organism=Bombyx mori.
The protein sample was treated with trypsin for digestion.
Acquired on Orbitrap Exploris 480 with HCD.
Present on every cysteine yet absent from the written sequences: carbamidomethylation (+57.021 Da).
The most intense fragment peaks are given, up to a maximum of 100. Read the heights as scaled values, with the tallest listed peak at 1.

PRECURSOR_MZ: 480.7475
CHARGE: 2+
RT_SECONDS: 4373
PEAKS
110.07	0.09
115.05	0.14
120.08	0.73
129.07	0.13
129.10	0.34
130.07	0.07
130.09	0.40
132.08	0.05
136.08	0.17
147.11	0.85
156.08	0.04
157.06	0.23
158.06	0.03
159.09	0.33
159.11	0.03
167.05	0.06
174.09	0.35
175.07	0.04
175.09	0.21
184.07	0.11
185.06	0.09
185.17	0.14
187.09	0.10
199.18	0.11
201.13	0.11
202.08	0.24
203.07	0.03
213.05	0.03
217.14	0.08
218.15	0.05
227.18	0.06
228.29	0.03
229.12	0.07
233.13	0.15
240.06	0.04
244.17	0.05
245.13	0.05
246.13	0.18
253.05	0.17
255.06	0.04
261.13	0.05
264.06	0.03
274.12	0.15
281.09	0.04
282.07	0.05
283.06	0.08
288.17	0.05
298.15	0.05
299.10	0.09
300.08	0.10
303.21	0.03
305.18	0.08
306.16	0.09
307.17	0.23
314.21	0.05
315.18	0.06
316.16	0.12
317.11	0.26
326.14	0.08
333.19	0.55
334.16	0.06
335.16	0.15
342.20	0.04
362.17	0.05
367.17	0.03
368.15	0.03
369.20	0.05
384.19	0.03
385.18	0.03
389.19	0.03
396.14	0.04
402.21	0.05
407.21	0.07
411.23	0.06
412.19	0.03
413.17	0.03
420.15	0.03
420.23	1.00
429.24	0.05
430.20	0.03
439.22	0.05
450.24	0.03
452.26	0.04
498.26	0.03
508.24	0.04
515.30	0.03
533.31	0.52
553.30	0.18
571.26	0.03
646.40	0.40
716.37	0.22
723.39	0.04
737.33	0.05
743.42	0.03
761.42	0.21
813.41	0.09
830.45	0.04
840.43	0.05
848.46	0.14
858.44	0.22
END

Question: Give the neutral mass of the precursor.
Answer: Taking the proton mass 1.00728 off the m/z and then multiplying by 2 gives 959.480 Da.

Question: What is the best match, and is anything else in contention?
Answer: FPYTFSAK
Match confidence: almost certain

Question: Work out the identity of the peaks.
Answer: 147.11: y1, 218.15: y2, 305.18: y3, 452.26: y4, 553.30: y5, 716.37: y6, 813.41: y7, 407.21: y7(2+), 245.13: b2, 129.10: y1-18, 130.09: y1-17, 201.13: y2-17, 217.14: a2, 362.17: internal PYT, 412.19: internal YTF, 120.08: imm. F, 136.08: imm. Y

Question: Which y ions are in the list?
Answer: y1, y2, y3, y4, y5, y6 and y7.

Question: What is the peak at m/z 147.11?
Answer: The ion observed at m/z 147.11 is y1. It represents the last residue (K), charge 1+.

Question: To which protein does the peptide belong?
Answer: Uncharacterized protein (101746841, A0A8R1WGH0), residues 11 to 18.